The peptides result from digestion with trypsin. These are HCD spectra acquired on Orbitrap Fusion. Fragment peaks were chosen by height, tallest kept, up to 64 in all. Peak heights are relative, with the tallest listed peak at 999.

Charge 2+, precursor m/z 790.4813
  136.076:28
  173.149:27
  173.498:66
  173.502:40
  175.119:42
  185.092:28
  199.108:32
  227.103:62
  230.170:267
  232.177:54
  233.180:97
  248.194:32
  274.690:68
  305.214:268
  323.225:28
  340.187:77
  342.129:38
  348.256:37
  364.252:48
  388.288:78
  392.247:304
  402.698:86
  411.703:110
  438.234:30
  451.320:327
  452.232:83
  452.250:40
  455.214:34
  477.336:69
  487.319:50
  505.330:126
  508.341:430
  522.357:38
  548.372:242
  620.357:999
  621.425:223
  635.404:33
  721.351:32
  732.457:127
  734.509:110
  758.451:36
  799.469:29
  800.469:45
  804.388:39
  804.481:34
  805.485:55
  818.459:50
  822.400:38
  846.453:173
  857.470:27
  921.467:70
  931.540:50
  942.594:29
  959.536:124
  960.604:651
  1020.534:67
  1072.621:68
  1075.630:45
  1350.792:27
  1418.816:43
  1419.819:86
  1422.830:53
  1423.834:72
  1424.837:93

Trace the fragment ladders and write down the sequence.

The precursor appears at m/z 790.4813 with charge 2+; its neutral mass is 1578.948 Da.

y ions read from the C-terminal end; the starting point is water plus a proton (19.018):
y1 451.320: +432.302 = K(+304.21)
y2 508.341: +57.021 = G
y3 621.425: +113.084 = L/I
y4 734.509: +113.084 = L/I
y6 960.604: +226.095 = a gap that may be E + P (this step gives no order)
y7 1075.630: +115.026 = D
Interval from the last y ion to the full peptide (MH+): 504.33 = a gap that may be L/I + S, or T + V, after taking off the terminal +304.21 (this step gives no order)

b ladder as read from the N-terminus, with a proton (1.007) as the base:
b1 392.247: +391.240 = S with the terminal +304.21
b2 505.330: +113.083 = L/I
b3 620.357: +115.027 = D
b5 846.453: +226.096 = a gap that may be E + P (this step gives no order)
b6 959.536: +113.083 = L/I
b7 1072.621: +113.085 = L/I
The whole peptide (MH+ - H2O) lies 489.32 above the last b ion, matching a gap that may be G + K(+304.21) (this step gives no order)

Result: (tmtpro)-SLD{226.096}LLGK(tmtpro), incomplete where a mass is shown. Each L may be isoleucine.

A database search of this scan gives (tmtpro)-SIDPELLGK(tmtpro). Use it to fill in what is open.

226.096 = PE (calculated 226.095)
Calculated mass 1578.948 Da; observed 1578.948 Da.

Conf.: near certain, 99%
Peak annotations: y1 451.320, y2 508.341, y3 621.425, y4 734.509, y6 960.604, y7 1075.630, b1 392.247, b2 505.330, b3 620.357, b5 846.453, b6 959.536, b7 1072.621, y6-H2O 942.594, b2-H2O 487.319, a1 364.252, a2 477.336, a5 818.459, a6 931.540, int. PE-CO 199.108, int. PE 227.103, int. PEL 340.187, int. DPE 342.129, int. IDPE 455.214, tag ion 305.214